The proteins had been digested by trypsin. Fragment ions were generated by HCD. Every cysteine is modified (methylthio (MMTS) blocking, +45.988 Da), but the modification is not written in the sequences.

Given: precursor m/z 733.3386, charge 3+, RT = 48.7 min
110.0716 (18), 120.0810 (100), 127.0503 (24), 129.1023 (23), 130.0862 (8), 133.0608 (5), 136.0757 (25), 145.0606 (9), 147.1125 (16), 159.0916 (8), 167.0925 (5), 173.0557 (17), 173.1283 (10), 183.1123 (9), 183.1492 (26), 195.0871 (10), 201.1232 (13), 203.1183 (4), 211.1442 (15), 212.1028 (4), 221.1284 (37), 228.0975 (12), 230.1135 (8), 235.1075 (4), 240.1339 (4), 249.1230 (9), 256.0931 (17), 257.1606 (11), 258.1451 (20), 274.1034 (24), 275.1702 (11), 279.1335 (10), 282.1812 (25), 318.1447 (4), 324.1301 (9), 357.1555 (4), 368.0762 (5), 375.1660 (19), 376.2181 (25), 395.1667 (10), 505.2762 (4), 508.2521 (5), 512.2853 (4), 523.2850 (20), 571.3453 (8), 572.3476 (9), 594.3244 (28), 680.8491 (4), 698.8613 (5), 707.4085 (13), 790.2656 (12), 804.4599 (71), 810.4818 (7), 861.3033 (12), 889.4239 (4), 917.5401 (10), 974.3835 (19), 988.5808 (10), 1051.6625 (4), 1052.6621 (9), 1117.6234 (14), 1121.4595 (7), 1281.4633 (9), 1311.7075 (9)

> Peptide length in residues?
It contains 20 residues.

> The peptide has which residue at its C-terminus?
Lysine (K).

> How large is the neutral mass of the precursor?
Computed: 2196.994 Da. Method: (m/z − 1.00728) × 3.

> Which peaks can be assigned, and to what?
147.11 (y1), 275.17 (y2), 376.22 (y3), 523.29 (y4), 594.32 (y5), 707.41 (y6), 804.46 (y7), 917.54 (y8), 988.58 (y9), 1117.62 (y10), 1311.71 (y12), 889.42 (y16++), 173.06 (b2), 274.10 (b3), 1281.46 (b12), 129.10 (y1-H2O), 130.09 (y1-NH3), 257.16 (y2-H2O), 258.15 (y2-NH3), 505.28 (y4-H2O), 256.09 (b3-H2O), 145.06 (a2), 167.09 (GH-CO internal), 183.15 (LP-CO internal), 195.09 (GH internal), 211.14 (LP internal), 212.10 (TQ-H2O internal), 221.13 (TF-CO internal), 230.11 (TQ internal), 235.11 (FS internal), 249.12 (TF internal), 282.18 (ALP internal), 324.13 (GHE internal), 368.08 (SCM internal), 395.17 (GHEA internal), 110.07 (imm. H), 120.08 (imm. F)

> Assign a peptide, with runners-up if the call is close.
GDTFSCMVGHEALPLAFTQK, almost certain

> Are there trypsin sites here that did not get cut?
None were missed.

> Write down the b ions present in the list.
b2, b3 and b12.